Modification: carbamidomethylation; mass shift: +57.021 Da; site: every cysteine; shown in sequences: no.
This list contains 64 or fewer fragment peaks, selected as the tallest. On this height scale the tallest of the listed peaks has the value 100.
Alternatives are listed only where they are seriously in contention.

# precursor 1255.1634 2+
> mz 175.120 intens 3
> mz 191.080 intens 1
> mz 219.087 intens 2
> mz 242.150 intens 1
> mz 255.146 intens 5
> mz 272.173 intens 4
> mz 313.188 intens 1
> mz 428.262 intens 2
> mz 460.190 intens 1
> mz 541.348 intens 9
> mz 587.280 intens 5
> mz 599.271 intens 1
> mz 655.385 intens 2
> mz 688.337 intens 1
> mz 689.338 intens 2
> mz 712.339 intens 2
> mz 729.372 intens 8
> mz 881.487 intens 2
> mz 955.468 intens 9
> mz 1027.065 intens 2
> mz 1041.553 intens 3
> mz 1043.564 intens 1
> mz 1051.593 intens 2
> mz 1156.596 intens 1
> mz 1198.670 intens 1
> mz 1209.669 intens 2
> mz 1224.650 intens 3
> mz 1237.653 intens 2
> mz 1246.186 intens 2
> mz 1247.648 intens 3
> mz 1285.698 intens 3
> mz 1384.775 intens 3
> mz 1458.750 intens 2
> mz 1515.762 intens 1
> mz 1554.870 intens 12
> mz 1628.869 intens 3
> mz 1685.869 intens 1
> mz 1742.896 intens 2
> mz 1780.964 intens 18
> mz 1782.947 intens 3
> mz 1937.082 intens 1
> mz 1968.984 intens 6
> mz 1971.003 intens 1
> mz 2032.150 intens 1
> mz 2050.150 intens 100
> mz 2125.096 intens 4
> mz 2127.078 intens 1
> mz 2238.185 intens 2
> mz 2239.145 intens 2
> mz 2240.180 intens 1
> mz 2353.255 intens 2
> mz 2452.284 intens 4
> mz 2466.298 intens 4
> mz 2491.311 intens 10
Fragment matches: [(175.120, "y1+ +R"), (272.173, "y2+ +P"), (428.262, "y4+ +GV"), (541.348, "y5+ +I"), (881.487, "y9+"), (1051.593, "y11+ +GL"), (1198.670, "y12+ +F"), (1285.698, "y13+ +S"), (1384.775, "y14+ +V"), (1554.870, "y16+ +GL"), (1780.964, "y18+ +PE"), (1937.082, "y19+ +R"), (2050.150, "y20+ +L"), (460.190, "b4+"), (729.372, "b6+ +LR"), (955.468, "b8+ +PE"), (1224.650, "b11+ +GLV"), (1458.750, "b13+ +SF"), (1515.762, "b14+ +G"), (1628.869, "b15+ +L"), (1685.869, "b16+ +G"), (1742.896, "b17+ +G"), (1968.984, "b19+ +PE"), (1041.553, "b20++ +I"), (2238.185, "b22+ +GV"), (255.146, "y2-NH3+"), (2032.150, "y20-H2O+"), (712.339, "b6-NH3+")]
Candidate peptides:
* IACDLRPEGLVSFGLGGPEIGVPR	very high, 99%
PTMs: only the fixed ones
Theoretical neutral mass: 2508.3159 Da
Precursor mass error: -1.4 ppm
Explained intensity: 77%
Taxon: Streptomyces rimosus
Neutral mass: 2508.312 Da
Order not shown by the fragments: I1-D4, P7-E8, G9-L10, P18-E19, G21-V22

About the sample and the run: The sample was prepared from Streptomyces rimosus subsp. rimosus. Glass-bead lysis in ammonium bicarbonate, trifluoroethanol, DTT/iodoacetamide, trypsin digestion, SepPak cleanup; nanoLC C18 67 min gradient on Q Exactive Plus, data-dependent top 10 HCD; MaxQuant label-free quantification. Conditions of this sample: material: cells. The sample was digested using trypsin. Peaks come from MaxQuant's processed lists, in which most multiply charged fragments are given as 1+.